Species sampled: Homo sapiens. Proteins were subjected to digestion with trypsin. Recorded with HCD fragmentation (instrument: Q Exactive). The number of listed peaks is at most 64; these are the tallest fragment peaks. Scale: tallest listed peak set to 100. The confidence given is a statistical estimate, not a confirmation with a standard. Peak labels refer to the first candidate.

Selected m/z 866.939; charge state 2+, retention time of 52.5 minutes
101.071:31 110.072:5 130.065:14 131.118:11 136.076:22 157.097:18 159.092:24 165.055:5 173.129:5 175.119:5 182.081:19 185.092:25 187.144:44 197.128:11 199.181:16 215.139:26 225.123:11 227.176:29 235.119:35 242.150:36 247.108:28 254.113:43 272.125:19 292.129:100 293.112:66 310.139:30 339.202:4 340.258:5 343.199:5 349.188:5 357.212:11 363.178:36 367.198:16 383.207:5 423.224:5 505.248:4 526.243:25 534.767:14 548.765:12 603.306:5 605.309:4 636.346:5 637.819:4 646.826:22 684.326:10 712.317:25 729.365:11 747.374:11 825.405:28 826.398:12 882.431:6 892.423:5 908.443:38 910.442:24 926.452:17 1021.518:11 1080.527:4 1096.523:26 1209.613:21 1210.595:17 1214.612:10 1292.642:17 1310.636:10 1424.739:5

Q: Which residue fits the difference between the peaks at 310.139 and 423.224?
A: Observed difference: 113.085. Matching residue: leucine or isoleucine (L/I). Residue mass: 113.084.

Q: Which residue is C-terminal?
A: Tyrosine, written Y.

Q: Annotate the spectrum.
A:
ion	m/z
y2-18	292.129
y2-17	293.112
b3-18	254.113
int PHQ	363.178
imm(Q)	101.071
y2	310.139
int PHQYWL	825.405
b9	1096.523
b2	185.092
int PHQY	526.243
int PHQYW	712.317
imm(W)	159.092
b8	910.442
b11-18^2+	646.826
imm(Y)	136.076
b10	1209.613
b3	272.125
y1	182.081
a2	157.097
b11-18	1292.642
b4-18	367.198
b9^2+	548.765
b7	747.374
b7-18	729.365
imm(H)	110.072
int TLQ	343.199
y3	423.224
b8-18	892.423
b10^2+	605.309

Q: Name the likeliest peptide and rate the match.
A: SPSIPHQYWLTLQY, probability 0.99